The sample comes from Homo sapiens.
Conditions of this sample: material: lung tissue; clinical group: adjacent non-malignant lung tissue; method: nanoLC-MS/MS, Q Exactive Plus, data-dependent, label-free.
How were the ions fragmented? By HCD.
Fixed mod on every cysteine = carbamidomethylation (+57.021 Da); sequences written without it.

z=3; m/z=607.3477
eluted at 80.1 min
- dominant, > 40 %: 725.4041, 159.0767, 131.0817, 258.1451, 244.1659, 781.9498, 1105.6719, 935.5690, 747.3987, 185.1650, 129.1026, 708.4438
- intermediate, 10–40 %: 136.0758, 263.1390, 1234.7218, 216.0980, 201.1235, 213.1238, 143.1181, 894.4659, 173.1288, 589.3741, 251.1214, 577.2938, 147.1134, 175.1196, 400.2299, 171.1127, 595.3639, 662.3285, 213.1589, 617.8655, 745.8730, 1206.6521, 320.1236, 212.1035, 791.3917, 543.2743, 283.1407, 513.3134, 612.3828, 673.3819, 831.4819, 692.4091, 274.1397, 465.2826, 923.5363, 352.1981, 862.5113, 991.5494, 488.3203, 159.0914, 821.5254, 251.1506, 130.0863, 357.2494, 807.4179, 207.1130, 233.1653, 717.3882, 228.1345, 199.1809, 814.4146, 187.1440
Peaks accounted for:
147.1134  y1
244.1659  y2
357.2494  y3
595.3639  y5
708.4438  y6
821.5254  y7
935.5690  y8
1105.6719  y10
1234.7218  y11
617.8655  y11 2+
725.4041  y13 2+
781.9498  y14 2+
831.4819  y15 2+
159.0767  b2
258.1451  b3
129.1026  y1-H2O
130.0863  y1-NH3
673.3819  y12-NH3 2+
131.0817  a2
143.1181  int(AV-CO)
171.1127  int(AV)
173.1288  int(LS-CO)
185.1650  int(VL-CO)
201.1235  int(LS)
213.1589  int(VL)
216.0980  int(SQ)
228.1345  int(IN)
251.1506  int(HL)
352.1981  int(LTH)
465.2826  int(ILTH)
Candidates, best first:
* SAVLSQEGINILTHLPK - secure
Modifications: none; Elemental formula: C81H138N22O25; Calculated monoisotopic mass: 1819.0203 Da; Matched intensity: 62%; From protein: Complement C5 (C5, P01031); Protein positions: 989-1005; Observed mass: 1819.021 Da